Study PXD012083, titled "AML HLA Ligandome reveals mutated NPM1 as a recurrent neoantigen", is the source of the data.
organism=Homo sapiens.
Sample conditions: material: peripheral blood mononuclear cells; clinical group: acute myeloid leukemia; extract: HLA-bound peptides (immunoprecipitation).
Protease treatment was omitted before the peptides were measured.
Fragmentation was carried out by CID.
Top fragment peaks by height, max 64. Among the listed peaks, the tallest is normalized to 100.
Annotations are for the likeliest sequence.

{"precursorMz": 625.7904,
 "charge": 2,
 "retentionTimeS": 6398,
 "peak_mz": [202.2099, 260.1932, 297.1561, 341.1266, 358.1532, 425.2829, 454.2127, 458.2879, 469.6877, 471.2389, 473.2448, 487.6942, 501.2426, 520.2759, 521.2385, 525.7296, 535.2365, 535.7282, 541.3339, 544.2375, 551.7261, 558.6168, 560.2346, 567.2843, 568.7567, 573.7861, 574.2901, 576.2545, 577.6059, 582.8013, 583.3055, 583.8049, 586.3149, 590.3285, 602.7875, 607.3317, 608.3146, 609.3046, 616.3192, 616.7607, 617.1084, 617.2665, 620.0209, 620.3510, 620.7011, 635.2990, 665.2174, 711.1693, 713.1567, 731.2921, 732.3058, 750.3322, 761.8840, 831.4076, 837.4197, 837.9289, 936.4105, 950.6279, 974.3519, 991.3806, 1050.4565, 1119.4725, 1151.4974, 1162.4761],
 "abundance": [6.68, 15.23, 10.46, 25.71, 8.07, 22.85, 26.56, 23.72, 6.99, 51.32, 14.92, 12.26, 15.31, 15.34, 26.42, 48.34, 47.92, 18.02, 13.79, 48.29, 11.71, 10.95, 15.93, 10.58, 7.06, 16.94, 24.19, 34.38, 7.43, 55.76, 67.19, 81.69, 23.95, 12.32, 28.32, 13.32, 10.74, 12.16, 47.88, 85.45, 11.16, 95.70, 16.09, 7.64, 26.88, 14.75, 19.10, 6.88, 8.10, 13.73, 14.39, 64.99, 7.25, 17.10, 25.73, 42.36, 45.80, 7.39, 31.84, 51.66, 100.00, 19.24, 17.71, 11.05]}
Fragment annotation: y8 1050.4565 | precursor-NH3^2+ 617.2665 | y6 750.3322 | b8 991.3806 | y8^2+ 525.7296 | y7 936.4105 | y9^2+ 576.2545 | b8-NH3 974.3519 | b9 1119.4725 | y9 1151.4974 | b9^2+ 560.2346 | y4 520.2759 | b4 501.2426 | y2 260.1932 | a4 473.2448 | y5 635.2990 | b6 731.2921 | b9-NH3^2+ 551.7261 | b3-H2O 297.1561
Proposed sequence: VTNWDDMEKI [99%]
Modified residues: none | Molecular formula: C54H83N13O19S | Precursor mass error: +1.1 ppm | Explained intensity: 37% | Backbone bonds with an ion: 8 of 9